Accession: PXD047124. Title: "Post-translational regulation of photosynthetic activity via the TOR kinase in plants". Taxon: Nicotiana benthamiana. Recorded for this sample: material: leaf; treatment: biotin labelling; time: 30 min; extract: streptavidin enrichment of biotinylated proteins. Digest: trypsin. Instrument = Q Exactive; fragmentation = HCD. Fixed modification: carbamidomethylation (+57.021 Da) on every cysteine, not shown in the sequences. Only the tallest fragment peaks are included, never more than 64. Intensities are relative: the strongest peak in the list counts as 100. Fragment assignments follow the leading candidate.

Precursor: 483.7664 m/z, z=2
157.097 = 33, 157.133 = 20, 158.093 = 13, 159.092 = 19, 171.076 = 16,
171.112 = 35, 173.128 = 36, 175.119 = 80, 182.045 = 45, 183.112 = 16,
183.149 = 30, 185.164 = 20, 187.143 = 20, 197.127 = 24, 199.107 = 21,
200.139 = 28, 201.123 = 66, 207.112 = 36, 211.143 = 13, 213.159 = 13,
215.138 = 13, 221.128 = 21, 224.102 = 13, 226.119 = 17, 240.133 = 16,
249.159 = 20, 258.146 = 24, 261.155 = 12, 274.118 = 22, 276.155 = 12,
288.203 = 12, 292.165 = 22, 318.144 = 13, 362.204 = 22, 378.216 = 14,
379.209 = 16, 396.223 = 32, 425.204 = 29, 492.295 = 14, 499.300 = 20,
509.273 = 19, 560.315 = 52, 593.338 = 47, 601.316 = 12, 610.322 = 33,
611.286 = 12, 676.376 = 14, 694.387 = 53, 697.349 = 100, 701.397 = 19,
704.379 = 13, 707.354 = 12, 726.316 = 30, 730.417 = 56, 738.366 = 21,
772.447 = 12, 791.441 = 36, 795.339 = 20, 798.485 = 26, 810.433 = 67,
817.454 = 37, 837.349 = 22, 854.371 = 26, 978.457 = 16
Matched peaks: y3 at 362.204, y4 at 509.273, y5 at 610.322, y6 at 697.349, y7 at 810.433, b2 at 157.097, y2-17 at 258.146
Best candidate: GVLSTFSQK (99%)
Modifications: none | Theoretical neutral mass: 965.5182 Da | Precursor mass error: +0.1 ppm | Intensity explained: 18% | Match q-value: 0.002 | Neutral mass: 965.518 Da